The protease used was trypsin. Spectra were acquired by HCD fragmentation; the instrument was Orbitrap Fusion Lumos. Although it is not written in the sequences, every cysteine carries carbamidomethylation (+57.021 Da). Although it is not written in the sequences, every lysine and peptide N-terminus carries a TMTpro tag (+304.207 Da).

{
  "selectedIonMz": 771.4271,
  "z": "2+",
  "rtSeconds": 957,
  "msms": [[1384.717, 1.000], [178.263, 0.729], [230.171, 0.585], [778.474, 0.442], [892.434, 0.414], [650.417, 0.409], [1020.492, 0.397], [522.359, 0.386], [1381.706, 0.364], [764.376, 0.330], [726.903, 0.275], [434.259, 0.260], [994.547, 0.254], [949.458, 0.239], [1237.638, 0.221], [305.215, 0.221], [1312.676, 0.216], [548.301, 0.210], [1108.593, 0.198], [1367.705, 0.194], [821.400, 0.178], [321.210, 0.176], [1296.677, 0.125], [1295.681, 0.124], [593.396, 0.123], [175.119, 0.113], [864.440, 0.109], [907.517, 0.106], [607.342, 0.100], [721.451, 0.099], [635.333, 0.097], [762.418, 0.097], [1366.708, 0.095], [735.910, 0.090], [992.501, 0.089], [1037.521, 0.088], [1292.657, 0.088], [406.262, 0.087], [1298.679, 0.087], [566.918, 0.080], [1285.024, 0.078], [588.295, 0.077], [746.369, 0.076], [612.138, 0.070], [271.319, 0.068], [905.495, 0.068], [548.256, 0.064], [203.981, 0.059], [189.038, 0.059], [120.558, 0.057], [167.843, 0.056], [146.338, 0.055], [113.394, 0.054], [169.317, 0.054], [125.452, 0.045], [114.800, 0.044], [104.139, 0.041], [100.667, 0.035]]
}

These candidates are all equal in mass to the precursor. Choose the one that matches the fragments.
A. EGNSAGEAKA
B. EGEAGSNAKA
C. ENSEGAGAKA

Answer: C, ENSEGAGAKA.

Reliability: 0.99
What each peak is: 305.215 cleaved tag, 406.262 a1, 434.259 b1, 522.359 y2, 548.301 b2, 593.396 y3, 607.342 a3, 635.333 b3, 650.417 y4, 721.451 y5, 726.903 b9^2+, 746.369 b4-H2O, 762.418 precursor-H2O^2+, 764.376 b4, 778.474 y6, 821.400 b5, 864.440 a6, 892.434 b6, 907.517 y7, 949.458 b7, 992.501 a8, 994.547 y8, 1020.492 b8, 1108.593 y9